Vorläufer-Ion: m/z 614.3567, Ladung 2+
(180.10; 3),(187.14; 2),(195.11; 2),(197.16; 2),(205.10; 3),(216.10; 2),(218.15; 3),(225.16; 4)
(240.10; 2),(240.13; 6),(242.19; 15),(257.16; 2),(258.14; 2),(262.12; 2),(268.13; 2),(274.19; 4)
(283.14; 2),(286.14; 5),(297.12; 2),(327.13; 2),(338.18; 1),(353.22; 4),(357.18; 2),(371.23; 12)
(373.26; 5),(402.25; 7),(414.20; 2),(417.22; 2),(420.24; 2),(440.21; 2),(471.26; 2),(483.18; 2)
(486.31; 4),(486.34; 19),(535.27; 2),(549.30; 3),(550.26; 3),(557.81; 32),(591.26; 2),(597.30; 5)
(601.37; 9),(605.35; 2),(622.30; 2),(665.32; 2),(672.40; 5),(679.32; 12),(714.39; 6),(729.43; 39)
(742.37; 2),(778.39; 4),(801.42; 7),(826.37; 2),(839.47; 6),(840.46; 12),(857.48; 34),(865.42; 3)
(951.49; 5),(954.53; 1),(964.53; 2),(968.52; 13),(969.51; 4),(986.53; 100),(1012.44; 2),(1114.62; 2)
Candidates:
#1 LKEQGADIVVR	0.99
Mods: none
Calculated mass: 1226.6983 Da
Precursor error: +0.5 ppm
Backbone bonds with an ion: 9 of 10
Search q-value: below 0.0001
Protein: Hydrolase, haloacid dehalogenase-like family (CT1315, Q8KCU5)
Position in protein: 225-235
Species: Chlorobaculum tepidum
Observed mass: 1226.699 Da
Order not fixed by the main ion series: V10-R11
Assignments: 986.53 [y9], 729.43 [y7], 857.48 [y8], 557.81 [y10++], 486.34 [y4], 242.19 [b2], 968.52 [y9-H2O], 840.46 [y8-NH3], 371.23 [b3], 601.37 [y5], 839.47 [y8-H2O], 240.13 [int. KE-H2O], 373.26 [y3], 672.40 [y6], 353.22 [b3-H2O], 969.51 [y9-NH3], 225.16 [b2-NH3], 274.19 [y2], 549.30 [y10-NH3++], 420.24 [y8-H2O++], 1114.62 [y10], 257.16 [y2-NH3], 357.18 [int. GADI], 258.14 [int. KE], 742.37 [b7], 605.35 [parent-H2O++], 954.53 [b9]

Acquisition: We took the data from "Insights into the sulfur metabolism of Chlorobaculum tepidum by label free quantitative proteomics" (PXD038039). The analysed material came from Chlorobaculum tepidum TLS. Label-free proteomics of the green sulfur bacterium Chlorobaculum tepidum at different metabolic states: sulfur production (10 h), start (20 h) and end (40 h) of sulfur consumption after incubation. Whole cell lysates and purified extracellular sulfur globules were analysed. The sample: material: whole cell lysate; time: 40 hours post incubation. Proteolysis: trypsin. These are HCD spectra.